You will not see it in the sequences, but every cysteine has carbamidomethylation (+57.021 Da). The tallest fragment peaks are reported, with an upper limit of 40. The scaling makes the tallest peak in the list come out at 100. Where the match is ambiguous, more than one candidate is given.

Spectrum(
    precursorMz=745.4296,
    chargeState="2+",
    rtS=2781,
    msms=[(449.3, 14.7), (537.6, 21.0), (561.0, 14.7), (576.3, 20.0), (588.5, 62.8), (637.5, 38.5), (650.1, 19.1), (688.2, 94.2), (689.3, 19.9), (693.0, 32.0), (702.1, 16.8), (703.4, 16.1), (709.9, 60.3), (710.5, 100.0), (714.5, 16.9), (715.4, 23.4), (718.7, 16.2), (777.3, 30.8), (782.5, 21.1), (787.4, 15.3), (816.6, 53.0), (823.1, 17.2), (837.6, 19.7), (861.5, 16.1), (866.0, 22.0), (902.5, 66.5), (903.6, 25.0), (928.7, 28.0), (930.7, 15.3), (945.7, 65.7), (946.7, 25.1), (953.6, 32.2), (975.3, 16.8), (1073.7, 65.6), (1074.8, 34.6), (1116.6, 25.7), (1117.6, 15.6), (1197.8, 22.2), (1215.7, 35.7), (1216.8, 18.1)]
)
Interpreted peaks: y5 588.5 | y6 703.4 | y7 816.6 | y8 945.7 | y9 1073.7 | y9²⁺ 537.6 | y11²⁺ 637.5 | y12²⁺ 688.2 | b7 787.4 | b8 902.5 | b11 1215.7 | y8-NH3 928.7 | b11-H2O 1197.8 | b8 isotope 903.6 | y8 isotope 946.7 | y9 isotope 1074.8 | b11 isotope 1216.8
Suggested sequence: DTSIKEIDSLLKK
Confidence: 0.99
Molecular formula: C65H116N16O23; Theoretical neutral mass: 1488.8399 Da; Precursor error: +3.2 ppm; Share of listed intensity explained: 54%; Backbone bonds with an ion: 8 of 12; Protein match: Glyceraldehyde-3-phosphate dehydrogenase (gapC, Q43311); Position in protein: 267-279; Measured neutral mass: 1488.845 Da; Order not shown by the fragments: S3-I4, S9-L11

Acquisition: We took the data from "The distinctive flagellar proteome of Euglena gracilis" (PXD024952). organism=Euglena gracilis. Experimental condition: strain: Z1; medium: Hutner's medium; material: flagellar fraction. Protease: trypsin. The fragmentation method was CID, and the measurements were made on LTQ Orbitrap Velos. The fragment scans are low resolution (about ±0.5 m/z).